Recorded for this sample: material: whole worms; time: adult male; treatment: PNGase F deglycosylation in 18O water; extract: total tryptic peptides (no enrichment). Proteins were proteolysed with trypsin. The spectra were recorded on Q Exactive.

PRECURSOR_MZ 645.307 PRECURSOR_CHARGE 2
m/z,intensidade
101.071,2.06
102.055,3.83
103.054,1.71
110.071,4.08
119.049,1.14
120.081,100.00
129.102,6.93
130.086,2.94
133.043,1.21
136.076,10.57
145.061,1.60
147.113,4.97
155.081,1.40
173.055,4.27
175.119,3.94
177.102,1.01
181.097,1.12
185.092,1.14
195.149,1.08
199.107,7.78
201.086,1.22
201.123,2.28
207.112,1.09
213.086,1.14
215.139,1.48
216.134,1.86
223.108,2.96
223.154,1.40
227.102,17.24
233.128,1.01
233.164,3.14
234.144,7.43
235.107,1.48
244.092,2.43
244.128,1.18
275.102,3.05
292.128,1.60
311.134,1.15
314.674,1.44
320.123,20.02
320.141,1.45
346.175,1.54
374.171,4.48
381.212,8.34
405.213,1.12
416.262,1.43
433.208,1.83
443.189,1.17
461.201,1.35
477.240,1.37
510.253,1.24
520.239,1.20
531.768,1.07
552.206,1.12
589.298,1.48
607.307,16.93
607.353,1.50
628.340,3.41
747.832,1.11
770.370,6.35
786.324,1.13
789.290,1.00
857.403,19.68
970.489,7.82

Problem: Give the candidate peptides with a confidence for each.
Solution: DGFISYPEFSK
P(correct): 99%
Lower-ranked matches: none

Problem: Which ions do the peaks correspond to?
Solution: y1 = 147.113 | y2 = 234.144 | y3 = 381.212 | y4 = 510.253 | y5 = 607.307 | y6 = 770.370 | y7 = 857.403 | y8 = 970.489 | b2 = 173.055 | b3 = 320.123 | b4 = 433.208 | b5 = 520.239 | y1-H2O = 129.102 | y1-NH3 = 130.086 | y2-H2O = 216.134 | y5-H2O = 589.298 | a2 = 145.061 | a3 = 292.128 | a4 = 405.213 | internal PE-CO = 199.107 | internal IS = 201.123 | internal FS-CO = 207.112 | internal PE = 227.102 | internal FS = 235.107 | internal PEF = 374.171 | internal PEFS = 461.201 | imm E = 102.055 | imm F = 120.081 | imm Y = 136.076

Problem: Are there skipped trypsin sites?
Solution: No site was missed.

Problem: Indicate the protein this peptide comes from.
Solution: Bm4397 (Bm4397, A0A0H5S520), residues 172 to 182 (other genes whose proteins hold it: 1).

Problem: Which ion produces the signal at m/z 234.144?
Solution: m/z 234.144 = y2; the last 2 residues (SK), charge 1+.